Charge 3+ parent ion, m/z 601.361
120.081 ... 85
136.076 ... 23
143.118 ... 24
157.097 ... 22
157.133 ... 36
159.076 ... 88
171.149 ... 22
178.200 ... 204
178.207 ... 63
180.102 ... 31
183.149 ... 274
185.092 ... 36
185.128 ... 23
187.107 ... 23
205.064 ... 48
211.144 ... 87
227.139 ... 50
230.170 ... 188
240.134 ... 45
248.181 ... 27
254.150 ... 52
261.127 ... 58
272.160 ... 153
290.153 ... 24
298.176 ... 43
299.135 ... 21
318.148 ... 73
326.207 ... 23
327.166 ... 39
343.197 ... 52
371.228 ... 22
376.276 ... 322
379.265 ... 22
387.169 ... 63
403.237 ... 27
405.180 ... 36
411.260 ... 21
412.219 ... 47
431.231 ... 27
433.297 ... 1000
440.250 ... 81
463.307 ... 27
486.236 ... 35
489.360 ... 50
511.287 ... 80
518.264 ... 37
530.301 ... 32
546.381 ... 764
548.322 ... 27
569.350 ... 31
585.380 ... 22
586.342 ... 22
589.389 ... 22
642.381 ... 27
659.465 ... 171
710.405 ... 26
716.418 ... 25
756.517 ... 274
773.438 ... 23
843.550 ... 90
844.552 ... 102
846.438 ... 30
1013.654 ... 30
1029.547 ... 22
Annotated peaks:
* 157.097 = internal SP-28
* 157.133 = internal AL-28
* 159.076 = b2
* 183.149 = internal PI-28
* 185.092 = internal SP
* 185.128 = internal AL
* 187.107 = internal SV
* 205.064 = internal M[Oxidation]G
* 211.144 = internal PI
* 230.170 = tag ion
* 254.150 = b3-18
* 261.127 = internal IM[Oxidation]
* 272.160 = b3
* 298.176 = internal LSP
* 318.148 = internal IM[Oxidation]G
* 343.197 = b4
* 371.228 = internal LASV
* 376.276 = y1
* 405.180 = internal M[Oxidation]GLS
* 411.260 = internal LSPI
* 412.219 = b5-18
* 431.231 = internal IM[Oxidation]GL
* 433.297 = y2
* 511.287 = b6-18
* 546.381 = y3
* 642.381 = b7
* 659.465 = y4
* 756.517 = y5
* 843.550 = y6
* 846.438 = b9
* 1013.654 = y8
Leading candidate: SALASVIM[Oxidation]GLSPILGK[TMT6plex]
Est. probability: 99%
Calculated mass: 1801.0586 Da
Explained intensity: 75%
Precursor neutral mass: 1801.061 Da
Stretches of unproven order: S1-A2, S5-I7

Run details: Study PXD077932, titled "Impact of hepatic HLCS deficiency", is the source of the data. The sample was taken from Mus musculus. Sample details: run type: fraction series; material: liver; genotype: Hlcs floxed; time: 24 h fasted; tmt mix: eGFP-injected control and iCre-injected Hlcs liver knockout; fraction: 12. Proteins were subjected to digestion with trypsin. Run on Orbitrap Fusion Lumos, fragmented with HCD.